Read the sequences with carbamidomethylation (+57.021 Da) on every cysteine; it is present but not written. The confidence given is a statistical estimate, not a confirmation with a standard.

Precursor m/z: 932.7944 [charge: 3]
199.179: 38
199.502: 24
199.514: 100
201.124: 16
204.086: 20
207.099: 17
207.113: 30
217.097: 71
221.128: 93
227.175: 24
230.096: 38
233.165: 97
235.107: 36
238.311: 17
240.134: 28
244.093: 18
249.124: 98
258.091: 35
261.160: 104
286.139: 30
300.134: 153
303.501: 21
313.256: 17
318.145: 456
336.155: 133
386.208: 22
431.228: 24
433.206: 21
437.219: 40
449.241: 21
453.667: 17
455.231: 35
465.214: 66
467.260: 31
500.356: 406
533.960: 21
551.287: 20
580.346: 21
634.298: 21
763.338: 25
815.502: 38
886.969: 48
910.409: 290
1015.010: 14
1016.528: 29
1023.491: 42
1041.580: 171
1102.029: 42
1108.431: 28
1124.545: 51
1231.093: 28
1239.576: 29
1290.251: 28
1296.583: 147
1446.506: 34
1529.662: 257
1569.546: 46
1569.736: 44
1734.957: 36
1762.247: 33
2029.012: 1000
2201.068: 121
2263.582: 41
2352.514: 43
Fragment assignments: 500.356 [y4] | 815.502 [y7 +LSD] | 1041.580 [y9 +PE] | 2029.012 [y18] | 1015.010 [y18 2+] | 2201.068 [y20 +GD] | 1231.093 [y22 2+ +FL] | 235.107 [b2 +FS] | 336.155 [b3 +T] | 217.097 [b2-H2O] | 318.145 [b3-H2O] | 465.214 [b4-H2O] | 207.113 [a2] | 199.179 [internal LL-CO] | 201.124 [internal LS] | 221.128 [internal TF-CO] | 227.175 [internal LL] | 230.096 [internal PC-CO] | 233.165 [internal FL-CO] | 244.093 [internal EGG] | 249.124 [internal TF] | 258.091 [internal PC] | 261.160 [internal FL] | 286.139 [internal LGD] | 433.206 [internal FLGD] | 449.241 [internal STFL]
Match: FSTFLGDPCPYEGGARPELSDLLVR
Confidence: probable
Could also be: n/a
Chemical formula: C125H190N32O39S; Mass error: +0.9 ppm; Share of listed intensity explained: 62%; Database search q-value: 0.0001; Source protein: Ig-like domain-containing protein (A0A5K4FAN4); Position in protein: 922-946; Neutral mass: 2795.361 Da; Order taken from the database: F1-S2, F4-L5, G6-D7, P8-R16, P17-E18, L19-D21, L22-R25

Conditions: Sample source (organism): Schistosoma mansoni. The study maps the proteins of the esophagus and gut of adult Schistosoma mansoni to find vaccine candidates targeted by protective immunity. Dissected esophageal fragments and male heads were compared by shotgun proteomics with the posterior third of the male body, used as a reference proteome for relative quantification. Recorded for this sample: material: esophageal fragment; time: adult, 45 days after mouse infection. The sample was digested using trypsin.